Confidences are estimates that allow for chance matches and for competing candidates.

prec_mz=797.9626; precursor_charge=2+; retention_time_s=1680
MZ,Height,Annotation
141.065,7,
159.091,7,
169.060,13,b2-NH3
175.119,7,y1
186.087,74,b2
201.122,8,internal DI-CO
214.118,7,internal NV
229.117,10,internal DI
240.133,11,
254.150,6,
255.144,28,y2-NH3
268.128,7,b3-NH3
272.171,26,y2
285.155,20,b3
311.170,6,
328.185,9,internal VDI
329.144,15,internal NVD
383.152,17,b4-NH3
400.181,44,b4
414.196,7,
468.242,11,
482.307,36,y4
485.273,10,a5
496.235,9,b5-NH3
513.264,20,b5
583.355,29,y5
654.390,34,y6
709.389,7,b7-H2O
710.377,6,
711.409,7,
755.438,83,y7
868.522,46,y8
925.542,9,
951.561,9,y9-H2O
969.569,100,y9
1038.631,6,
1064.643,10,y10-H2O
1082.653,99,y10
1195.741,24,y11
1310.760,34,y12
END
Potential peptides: {"ANVDILTLTATPIPR": 0.99}
Formula: C71H123N19O22
Bond coverage: 12 of 14
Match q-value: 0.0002
Precursor neutral mass: 1593.911 Da

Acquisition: Digestion: trypsin. Fragmentation = HCD.